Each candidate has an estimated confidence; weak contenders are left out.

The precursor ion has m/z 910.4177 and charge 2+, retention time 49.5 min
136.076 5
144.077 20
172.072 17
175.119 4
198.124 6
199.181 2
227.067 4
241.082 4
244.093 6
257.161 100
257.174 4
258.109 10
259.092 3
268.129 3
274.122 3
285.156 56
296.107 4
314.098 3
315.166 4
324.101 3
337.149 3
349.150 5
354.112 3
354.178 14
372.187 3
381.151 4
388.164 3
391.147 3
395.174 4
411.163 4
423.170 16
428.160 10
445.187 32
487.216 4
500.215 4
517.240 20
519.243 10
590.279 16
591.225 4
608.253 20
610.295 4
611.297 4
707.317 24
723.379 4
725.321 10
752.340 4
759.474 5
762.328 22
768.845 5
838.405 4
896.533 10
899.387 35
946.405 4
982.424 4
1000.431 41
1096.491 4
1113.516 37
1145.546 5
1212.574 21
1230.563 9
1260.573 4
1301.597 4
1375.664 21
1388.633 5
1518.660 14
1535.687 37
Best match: [Carbamidomethyl]-NIC[Carbamidomethyl]YVITHGDAKDQE 0.80 or another sequence or form 0.20
Observed mass: 1818.821 Da
Ion assignments: 136.076 immonium Y | 144.077 a1 | 172.072 b1 | 244.093 DQ internal | 257.161 a2 | 258.109 y2-H2O | 259.092 y2-NH3 | 268.129 b2-NH3 | 274.122 IC[Carbamidomethyl] internal | 285.156 b2 | 296.107 C[Carbamidomethyl]Y-CO internal | 315.166 DAK internal | 324.101 C[Carbamidomethyl]Y internal | 372.187 KDQ internal | 381.151 HGDA internal | 391.147 y3 | 411.163 THGD internal | 423.170 C[Carbamidomethyl]YV internal | 428.160 b3-NH3 | 445.187 b3 | 519.243 y4 | 590.279 y5 | 591.225 b4-NH3 | 608.253 b4 | 707.317 b5 | 762.328 y7 | 899.387 y8 | 982.424 y9-H2O | 1000.431 y9 | 1096.491 y10-NH3 | 1113.516 y10 | 1212.574 y11 | 1230.563 b10 | 1301.597 b11 | 1375.664 y12 | 1518.660 y13-NH3 | 1535.687 y13

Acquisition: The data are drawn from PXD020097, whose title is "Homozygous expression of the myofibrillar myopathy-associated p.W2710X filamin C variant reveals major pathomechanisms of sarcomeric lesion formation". Taxonomy: Mus musculus. Experimental condition: material: soleus muscle fiber sarcoplasm, laser-microdissected; extract: tryptic digest. Protease used: trypsin. Instrument | Q Exactive.